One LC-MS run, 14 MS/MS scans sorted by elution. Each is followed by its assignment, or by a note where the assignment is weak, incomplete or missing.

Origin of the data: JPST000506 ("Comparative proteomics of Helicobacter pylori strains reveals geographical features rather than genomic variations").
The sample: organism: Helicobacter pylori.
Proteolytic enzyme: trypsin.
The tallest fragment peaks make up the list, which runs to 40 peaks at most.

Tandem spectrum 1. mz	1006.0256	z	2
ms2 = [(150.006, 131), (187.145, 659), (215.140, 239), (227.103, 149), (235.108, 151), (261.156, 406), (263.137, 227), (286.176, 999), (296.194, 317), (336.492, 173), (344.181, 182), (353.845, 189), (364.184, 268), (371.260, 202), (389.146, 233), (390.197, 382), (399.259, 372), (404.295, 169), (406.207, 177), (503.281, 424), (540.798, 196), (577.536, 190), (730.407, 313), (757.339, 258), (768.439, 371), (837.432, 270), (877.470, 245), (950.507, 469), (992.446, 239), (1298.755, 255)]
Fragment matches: y2 at 261.156 | b2 at 263.137 | internal ETL at 344.181 | b3 at 364.184 | y3 at 390.197 | y4 at 503.281 | y7 at 730.407 | y8 at 877.470
Sequence: YVTLQETLEGFGGILEGK[+57.0215] - doubtful; or YVTLQETLEGFGGILE[+57.0215]GK - doubtful

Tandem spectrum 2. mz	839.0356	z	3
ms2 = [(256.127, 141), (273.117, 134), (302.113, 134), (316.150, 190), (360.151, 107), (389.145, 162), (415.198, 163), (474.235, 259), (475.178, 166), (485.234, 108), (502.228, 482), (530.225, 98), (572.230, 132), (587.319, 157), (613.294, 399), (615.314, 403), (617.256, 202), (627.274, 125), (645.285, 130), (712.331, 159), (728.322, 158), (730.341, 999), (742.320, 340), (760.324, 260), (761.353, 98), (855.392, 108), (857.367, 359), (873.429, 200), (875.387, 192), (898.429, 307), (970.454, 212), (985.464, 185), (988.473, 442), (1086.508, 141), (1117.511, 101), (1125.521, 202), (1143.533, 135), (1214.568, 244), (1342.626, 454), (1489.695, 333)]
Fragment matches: a3 at 316.150 | y6-NH3 at 645.285 | b9-H2O at 970.454 | b9 at 988.473
Sequence: VDEDKQTATDITPC[+57.0215]DYSNAENK as its M+1 isotope - tentative; or NYVDEFINSNATM[+15.9949]RDFMSSEK as its M+1 isotope - doubtful

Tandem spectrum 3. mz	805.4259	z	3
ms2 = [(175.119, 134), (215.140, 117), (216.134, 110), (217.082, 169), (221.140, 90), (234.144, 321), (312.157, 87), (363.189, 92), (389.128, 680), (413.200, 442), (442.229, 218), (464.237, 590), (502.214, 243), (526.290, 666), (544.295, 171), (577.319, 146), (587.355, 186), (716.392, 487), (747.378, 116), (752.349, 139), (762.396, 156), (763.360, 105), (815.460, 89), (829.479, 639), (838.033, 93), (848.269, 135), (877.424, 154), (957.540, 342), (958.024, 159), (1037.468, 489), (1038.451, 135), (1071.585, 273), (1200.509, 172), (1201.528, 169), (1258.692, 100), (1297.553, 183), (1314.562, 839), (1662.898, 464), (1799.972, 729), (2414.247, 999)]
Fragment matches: y1 at 175.119 | b2 at 217.082 | b3 at 389.128 | b4 at 502.214 | y5 at 587.355 | y6 at 716.392 | b6 at 752.349 | y7 at 829.479 | y11 at 1258.692 | y15 at 1662.898 | y16 at 1799.972 | parent at 2414.247
Sequence: SED[+57.0215]IIHSFGIDVSKIEAVIER - tentative; or [+57.0215]-SEDIIHSFGIDVSKIEAVIER - doubtful

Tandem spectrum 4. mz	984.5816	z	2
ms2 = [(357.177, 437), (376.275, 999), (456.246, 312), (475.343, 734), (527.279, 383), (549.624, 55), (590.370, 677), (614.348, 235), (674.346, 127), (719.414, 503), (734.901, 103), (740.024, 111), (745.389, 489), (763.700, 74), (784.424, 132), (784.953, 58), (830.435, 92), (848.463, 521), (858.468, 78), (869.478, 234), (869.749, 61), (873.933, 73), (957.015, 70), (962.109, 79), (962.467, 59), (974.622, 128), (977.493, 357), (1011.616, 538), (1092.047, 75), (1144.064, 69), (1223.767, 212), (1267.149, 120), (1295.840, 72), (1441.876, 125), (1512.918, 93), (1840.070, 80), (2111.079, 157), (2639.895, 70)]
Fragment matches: b3 at 357.177 | b4 at 456.246 | b5 at 527.279 | y6 at 614.348 | b6 at 674.346 | b7 at 745.389 | b8 at 858.468 | y10 at 1011.616 | y12 at 1223.767 | y14 at 1441.876 | y15 at 1512.918
Sequence: [+57.0215]-DALVAFALVGVLKPVVGDK - doubtful

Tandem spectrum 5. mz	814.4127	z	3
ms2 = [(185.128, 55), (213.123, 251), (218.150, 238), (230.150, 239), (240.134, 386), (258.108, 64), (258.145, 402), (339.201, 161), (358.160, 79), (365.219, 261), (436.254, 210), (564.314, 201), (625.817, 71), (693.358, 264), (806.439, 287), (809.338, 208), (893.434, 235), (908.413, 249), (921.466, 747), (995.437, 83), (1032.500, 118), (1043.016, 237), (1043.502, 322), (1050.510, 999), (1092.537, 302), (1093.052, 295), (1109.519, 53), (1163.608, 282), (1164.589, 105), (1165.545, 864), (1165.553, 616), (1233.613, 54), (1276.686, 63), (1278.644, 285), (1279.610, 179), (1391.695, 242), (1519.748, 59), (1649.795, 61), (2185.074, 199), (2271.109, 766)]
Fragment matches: y2 at 218.150 | a2 at 230.150 | b2-H2O at 240.134 | internal EQ at 258.108 | b2 at 258.145 | b3-H2O at 339.201 | internal LED at 358.160 | y3 at 365.219 | y4 at 436.254 | y5 at 564.314 | y6 at 693.358 | y7 at 806.439 | y15^2+ at 893.434 | y8 at 921.466 | b9-H2O at 1032.500 | y18^2+ at 1043.016 | b9 at 1050.510 | y19^2+ at 1092.537 | y10 at 1163.608 | b10 at 1165.545 | y11 at 1276.686 | b11 at 1278.644 | b12 at 1391.695 | y13 at 1519.748 | y20 at 2271.109
Sequence: [+57.0215]-LSVGIEHEQDLLEDLEQAFAK - leaning

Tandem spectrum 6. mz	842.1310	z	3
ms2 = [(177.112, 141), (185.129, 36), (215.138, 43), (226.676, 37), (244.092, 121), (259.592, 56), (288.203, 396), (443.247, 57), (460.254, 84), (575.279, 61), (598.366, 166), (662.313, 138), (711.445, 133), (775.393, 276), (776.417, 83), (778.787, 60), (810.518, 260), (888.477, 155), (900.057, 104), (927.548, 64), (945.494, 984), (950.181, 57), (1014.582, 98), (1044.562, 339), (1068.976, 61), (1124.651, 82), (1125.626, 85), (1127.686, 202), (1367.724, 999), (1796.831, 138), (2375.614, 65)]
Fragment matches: internal AI at 185.129 | internal NE at 244.092 | y2 at 288.203 | y4 at 460.254 | y5 at 575.279 | b6 at 598.366 | y6 at 662.313 | b7 at 711.445 | y7 at 775.393 | b8 at 810.518 | y8 at 888.477 | y9 at 945.494 | y10 at 1044.562 | b11 at 1124.651 | b13 at 1367.724
Sequence: RLGSAILVNEANELVGILSDGDVR[+14.0157] - leaning; or RLGSAILVNEANELVGILSDGD[+14.0157]VR - doubtful

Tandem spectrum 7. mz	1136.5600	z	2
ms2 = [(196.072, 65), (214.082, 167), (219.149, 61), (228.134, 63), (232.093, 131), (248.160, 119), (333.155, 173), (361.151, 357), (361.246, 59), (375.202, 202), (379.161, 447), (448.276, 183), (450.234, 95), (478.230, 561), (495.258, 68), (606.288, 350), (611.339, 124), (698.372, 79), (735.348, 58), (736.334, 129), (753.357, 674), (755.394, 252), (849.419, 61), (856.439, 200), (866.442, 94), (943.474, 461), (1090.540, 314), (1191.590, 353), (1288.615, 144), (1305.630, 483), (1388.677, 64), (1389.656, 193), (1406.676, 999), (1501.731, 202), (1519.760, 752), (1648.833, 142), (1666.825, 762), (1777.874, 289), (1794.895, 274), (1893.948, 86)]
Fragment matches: b2-H2O at 214.082 | internal VQ at 228.134 | b2 at 232.093 | y2 at 248.160 | b3-H2O at 361.151 | y3 at 361.246 | internal FVQ at 375.202 | b3 at 379.161 | y4 at 448.276 | a4 at 450.234 | b4 at 478.230 | b5 at 606.288 | y5 at 611.339 | y6 at 698.372 | b6-H2O at 735.348 | b6-NH3 at 736.334 | b6 at 753.357 | y7 at 755.394 | b7-NH3 at 849.419 | y8 at 856.439 | b7 at 866.442 | y9 at 943.474 | y10 at 1090.540 | y11 at 1191.590 | y12-NH3 at 1288.615 | y12 at 1305.630 | y13-H2O at 1388.677 | y13-NH3 at 1389.656 | y13 at 1406.676 | y14 at 1519.760 | y15-H2O at 1648.833 | y15 at 1666.825 | y16-NH3 at 1777.874 | y16 at 1794.895 | y17 at 1893.948
Sequence: [+57.0215]-SSFVQFLTNTFSTGSYSLTK - leaning

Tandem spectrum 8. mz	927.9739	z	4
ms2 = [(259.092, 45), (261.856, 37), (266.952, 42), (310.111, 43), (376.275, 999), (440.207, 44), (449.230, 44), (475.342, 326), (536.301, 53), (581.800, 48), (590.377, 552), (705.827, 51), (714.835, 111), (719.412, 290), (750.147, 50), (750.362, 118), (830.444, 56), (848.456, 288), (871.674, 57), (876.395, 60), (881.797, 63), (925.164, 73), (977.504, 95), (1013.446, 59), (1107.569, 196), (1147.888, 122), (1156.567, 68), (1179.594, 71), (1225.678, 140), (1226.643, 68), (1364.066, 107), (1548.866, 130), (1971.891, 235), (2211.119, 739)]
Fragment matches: b3 at 310.111 | b11-NH3^2+ at 581.800 | y21^2+ at 1156.567 | b11 at 1179.594 | y15 at 1548.866 | y20 at 2211.119
Sequence: DHGLLTIVDNTFATPYC[+57.0215]QNPLLLGADIVAH[+57.0215]SGTK - doubtful; or DHGLLTIVDNTFATPYC[+57.0215]QNPLLLGADIVAHSGTK[+57.0215] - doubtful; or DHGLLTIVDNTFATPYC[+57.0215]QNPLLLGAD[+57.0215]IVAHSGTK - doubtful

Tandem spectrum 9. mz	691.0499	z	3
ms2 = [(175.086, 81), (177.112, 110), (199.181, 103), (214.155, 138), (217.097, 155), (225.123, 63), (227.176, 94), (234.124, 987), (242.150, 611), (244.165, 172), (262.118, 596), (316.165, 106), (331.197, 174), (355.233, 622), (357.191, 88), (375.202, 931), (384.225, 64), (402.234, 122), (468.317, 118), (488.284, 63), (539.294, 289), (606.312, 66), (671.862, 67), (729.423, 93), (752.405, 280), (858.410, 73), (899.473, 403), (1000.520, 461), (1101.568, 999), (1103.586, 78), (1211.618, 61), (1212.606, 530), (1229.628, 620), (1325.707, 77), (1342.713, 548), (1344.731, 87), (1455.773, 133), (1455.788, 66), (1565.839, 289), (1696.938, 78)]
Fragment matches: a2 at 234.124 | y2 at 244.165 | b2 at 262.118 | y3 at 331.197 | internal LLQ at 355.233 | b3-H2O at 357.191 | b3 at 375.202 | y4-H2O at 384.225 | y4 at 402.234 | internal LLQI at 468.317 | b4 at 488.284 | y5 at 539.294 | b6 at 729.423
Sequence: NFLLQILQTQFNAHASPK as its M+1 isotope - leaning

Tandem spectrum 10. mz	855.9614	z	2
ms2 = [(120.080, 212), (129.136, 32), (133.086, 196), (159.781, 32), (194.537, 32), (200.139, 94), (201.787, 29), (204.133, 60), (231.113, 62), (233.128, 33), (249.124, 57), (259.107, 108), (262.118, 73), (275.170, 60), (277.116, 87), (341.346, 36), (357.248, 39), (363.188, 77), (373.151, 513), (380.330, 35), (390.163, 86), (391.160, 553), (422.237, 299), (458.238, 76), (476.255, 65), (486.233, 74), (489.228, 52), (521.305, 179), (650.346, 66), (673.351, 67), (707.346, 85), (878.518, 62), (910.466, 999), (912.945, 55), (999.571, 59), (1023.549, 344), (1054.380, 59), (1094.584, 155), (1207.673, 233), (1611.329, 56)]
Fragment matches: none made
Sequence: no confident match

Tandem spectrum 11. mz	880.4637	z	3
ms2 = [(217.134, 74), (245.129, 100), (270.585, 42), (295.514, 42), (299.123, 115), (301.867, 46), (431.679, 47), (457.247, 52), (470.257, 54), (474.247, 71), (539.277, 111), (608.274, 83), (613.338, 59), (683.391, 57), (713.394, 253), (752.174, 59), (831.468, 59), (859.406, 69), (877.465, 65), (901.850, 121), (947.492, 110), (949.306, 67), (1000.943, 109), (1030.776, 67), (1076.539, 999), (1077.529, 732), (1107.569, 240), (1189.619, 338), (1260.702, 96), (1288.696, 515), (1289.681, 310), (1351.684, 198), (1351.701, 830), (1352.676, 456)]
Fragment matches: internal PF-CO at 217.134 | internal PF at 245.129 | b8^2+ at 474.247 | internal PFFES at 608.274 | y5-H2O at 613.338 | b6 at 713.394 | y7 at 831.468 | b8 at 947.492 | b9 at 1076.539 | y9 at 1107.569 | b10 at 1189.619 | a11 at 1260.702 | b11 at 1288.696 | y11 at 1351.684
Sequence: [+57.0215]-LRESGIYAEIVPFFESIENIQK - doubtful; or LRE[+57.0215]SGIYAEIVPFFESIENIQK - doubtful

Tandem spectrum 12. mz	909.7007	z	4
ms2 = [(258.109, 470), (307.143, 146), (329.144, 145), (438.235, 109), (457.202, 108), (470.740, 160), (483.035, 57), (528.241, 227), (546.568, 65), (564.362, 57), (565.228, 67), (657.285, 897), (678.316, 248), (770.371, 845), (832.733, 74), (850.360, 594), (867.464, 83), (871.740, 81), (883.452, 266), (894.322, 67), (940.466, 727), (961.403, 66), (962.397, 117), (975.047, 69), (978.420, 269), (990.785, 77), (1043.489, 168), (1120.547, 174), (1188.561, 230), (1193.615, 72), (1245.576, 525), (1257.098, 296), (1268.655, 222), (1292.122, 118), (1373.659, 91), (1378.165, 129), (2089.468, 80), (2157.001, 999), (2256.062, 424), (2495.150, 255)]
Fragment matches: b2 at 258.109 | y2 at 307.143 | b3 at 329.144 | b4 at 457.202 | b5 at 528.241 | y4 at 565.228 | b6 at 657.285 | y5 at 678.316 | b7 at 770.371 | y7 at 850.360 | b8 at 883.452 | b9 at 940.466 | y8-NH3 at 961.403 | y8 at 978.420 | y18^2+ at 1043.489 | y10 at 1188.561 | y11 at 1245.576 | y23^2+ at 1292.122 | y12 at 1373.659 | y19 at 2157.001 | y20 at 2256.062 | y22-NH3 at 2495.150
Sequence: [+57.0215]-AEAQAEILGLAQQVANNFHSIQGPIQGDLEEC[+57.0215]K - leaning

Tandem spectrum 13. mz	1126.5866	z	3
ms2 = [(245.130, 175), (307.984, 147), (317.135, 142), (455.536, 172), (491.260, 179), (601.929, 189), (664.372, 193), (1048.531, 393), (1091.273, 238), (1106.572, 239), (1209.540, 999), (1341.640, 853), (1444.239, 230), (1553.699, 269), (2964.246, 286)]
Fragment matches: b2 at 245.130 | b4 at 491.260 | y9 at 1048.531
Sequence: FPFVETAENEDLNAIVANILKPSGDFEIRK as its M+1 isotope - tentative; or FPFVETAENEDLNAIVAN[+0.9840]ILKPSGDFEIRK - doubtful; or FPFVETAENEDLN[+0.9840]AIVANILKPSGDFEIRK - doubtful; or FPFVETAEN[+0.9840]EDLNAIVANILKPSGDFEIRK - doubtful

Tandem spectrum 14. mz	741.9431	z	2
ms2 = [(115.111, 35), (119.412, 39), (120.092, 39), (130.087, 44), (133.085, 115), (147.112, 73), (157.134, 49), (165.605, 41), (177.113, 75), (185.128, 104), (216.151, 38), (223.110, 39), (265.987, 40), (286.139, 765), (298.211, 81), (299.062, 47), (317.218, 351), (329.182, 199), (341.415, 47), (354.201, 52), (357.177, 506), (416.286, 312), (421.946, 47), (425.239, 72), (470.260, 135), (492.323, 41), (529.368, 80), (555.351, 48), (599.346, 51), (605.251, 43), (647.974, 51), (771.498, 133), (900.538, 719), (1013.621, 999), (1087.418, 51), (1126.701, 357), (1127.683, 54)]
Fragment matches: y1-NH3 at 130.087 | y1 at 147.112 | internal LA-CO at 157.134 | internal LA at 185.128 | b3 at 286.139 | internal LAL at 298.211 | y3 at 317.218 | a4 at 329.182 | b4 at 357.177 | y4 at 416.286 | b5 at 470.260 | y7 at 771.498 | y8 at 900.538 | y9 at 1013.621 | y10 at 1126.701
Sequence: GDLALLEE[+14.0157]IVVGLK - tentative